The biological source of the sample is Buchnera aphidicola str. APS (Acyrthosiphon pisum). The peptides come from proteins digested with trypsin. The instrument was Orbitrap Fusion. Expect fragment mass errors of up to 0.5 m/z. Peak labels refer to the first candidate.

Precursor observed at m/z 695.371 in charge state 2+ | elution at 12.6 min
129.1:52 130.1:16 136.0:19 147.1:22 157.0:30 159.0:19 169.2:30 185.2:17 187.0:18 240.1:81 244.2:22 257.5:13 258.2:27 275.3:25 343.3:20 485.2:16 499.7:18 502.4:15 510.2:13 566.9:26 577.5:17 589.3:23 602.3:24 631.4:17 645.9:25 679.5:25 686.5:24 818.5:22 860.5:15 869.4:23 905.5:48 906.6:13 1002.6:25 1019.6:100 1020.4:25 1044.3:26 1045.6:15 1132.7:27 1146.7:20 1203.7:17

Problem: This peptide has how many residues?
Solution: The peptide has 13 residues.

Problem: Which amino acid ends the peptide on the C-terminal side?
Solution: Lysine, symbol K.

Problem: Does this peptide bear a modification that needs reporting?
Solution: No, none.

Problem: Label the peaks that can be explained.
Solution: y1-H2O 129.1 | y1 147.1 | a2 159.0 | b2-H2O 169.2 | b2 187.0 | b3-H2O 240.1 | b3 258.2 | y2 275.3 | a4 343.3 | b5 485.2 | y4 502.4 | y10++ 566.9 | y5 589.3 | y11++ 602.3 | y12++ 645.9 | y7 818.5 | a9 860.5 | y8 905.5 | y8 M+1 906.6 | b10 or y9-NH3 1002.6 | y9 1019.6 | y9 M+1 1020.4 | y10 1132.7 | y11 1203.7

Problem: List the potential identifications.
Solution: VSAINSNDSNIKK (99%)

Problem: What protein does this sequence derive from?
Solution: Mannitol-1-phosphate 5-dehydrogenase (mtlD, P57634), residues 64 to 76.